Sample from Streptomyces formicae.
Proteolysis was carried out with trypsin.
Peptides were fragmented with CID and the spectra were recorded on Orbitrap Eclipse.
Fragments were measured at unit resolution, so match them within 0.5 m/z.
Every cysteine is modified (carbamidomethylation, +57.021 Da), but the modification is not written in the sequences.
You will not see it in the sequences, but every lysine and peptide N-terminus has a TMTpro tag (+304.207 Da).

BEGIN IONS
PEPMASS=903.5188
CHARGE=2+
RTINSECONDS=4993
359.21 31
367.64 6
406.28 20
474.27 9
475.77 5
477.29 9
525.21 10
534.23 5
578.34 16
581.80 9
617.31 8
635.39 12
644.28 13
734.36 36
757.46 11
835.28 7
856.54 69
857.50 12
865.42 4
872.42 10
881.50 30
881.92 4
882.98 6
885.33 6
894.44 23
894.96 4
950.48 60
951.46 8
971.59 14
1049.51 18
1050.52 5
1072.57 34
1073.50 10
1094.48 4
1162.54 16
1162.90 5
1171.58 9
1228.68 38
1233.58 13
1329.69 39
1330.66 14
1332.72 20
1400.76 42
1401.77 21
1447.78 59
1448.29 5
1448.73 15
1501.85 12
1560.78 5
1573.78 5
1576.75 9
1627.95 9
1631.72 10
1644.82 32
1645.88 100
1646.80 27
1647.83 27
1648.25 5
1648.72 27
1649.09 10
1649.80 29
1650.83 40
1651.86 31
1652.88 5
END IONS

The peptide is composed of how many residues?
The peptide is 15 residues long.

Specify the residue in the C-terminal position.
Arginine [R].

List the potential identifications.
TATGVTDVLAVDLAR - 99%

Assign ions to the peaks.
359.21 y_3, 406.28 b_1, 474.27 y_4, 477.29 b_2, 578.34 b_3, 617.31 b_4-H2O, 635.39 b_4, 644.28 y_6, 734.36 b_5, 757.46 y_7, 856.54 y_8, 857.50 y_8 isotope, 894.44 precursor-H2O 2+, 950.48 b_7, 951.46 b_7 isotope, 971.59 y_9, 1049.51 b_8, 1050.52 b_8 isotope, 1072.57 y_10, 1073.50 y_10 isotope, 1162.54 b_9, 1171.58 y_11, 1228.68 y_12, 1233.58 b_10, 1329.69 y_13, 1330.66 y_13 isotope, 1332.72 b_11, 1400.76 y_14, 1401.77 y_14 isotope, 1447.78 b_12, 1560.78 b_13

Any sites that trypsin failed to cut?
Zero.